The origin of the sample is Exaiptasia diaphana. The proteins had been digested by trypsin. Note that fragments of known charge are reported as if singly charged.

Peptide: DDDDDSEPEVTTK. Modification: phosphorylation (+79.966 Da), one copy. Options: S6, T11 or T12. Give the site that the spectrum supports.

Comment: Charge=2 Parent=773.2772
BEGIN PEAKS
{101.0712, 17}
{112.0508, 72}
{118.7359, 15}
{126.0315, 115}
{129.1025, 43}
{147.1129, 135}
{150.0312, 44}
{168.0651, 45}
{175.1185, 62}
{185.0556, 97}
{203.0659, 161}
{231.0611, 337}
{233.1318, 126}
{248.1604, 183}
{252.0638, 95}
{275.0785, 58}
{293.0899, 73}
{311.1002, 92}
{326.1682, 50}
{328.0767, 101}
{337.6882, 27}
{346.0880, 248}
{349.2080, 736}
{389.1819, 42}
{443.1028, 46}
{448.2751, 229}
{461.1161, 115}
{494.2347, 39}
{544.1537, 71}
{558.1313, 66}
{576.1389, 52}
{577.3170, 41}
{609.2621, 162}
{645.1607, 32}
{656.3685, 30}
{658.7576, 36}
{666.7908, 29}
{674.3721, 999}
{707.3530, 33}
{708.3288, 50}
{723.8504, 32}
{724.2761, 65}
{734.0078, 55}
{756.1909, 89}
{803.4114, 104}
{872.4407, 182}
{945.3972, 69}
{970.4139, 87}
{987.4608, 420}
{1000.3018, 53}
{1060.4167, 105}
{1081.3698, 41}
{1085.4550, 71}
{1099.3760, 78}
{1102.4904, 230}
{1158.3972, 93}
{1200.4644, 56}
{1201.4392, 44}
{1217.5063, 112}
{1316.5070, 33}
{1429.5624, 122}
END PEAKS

Ion evidence (y3+ at 349.2080, y4+ at 448.2751 and y6+ at 674.3721) fits S6, not T11. There is a fit between y3+ at 349.2080, y4+ at 448.2751 and y6+ at 674.3721 and S6, and none between y3+ at 349.2080, y4+ at 448.2751 and y6+ at 674.3721 and T12. The residue carrying it is S6: DDDDDS(ph)EPEVTTK.

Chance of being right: 99%
Peak labels: y1+ at 147.1129; y2+ at 248.1604; y3+ at 349.2080; y4+ at 448.2751; y5+ at 577.3170; y6+ at 674.3721; y6++ at 337.6882; y7+ at 803.4114; y8+ at 970.4139; y10+ at 1200.4644; b2+ at 231.0611; b3+ at 346.0880; b4+ at 461.1161; b5+ at 576.1389; y1-H2O+ at 129.1025; y6-H2O+ at 656.3685; y8-H3PO4+ at 872.4407; y9-H3PO4+ at 987.4608; y9-H3PO4++ at 494.2347; y10-H3PO4+ at 1102.4904; y11-H3PO4+ at 1217.5063; y11-H3PO4++ at 609.2621; b3-H2O+ at 328.0767; b4-H2O+ at 443.1028; b5-H2O+ at 558.1313; b6-H3PO4+ at 645.1607; b9-H3PO4+ at 1000.3018; b10-H3PO4+ at 1099.3760; a2+ at 203.0659; internal PEV at 326.1682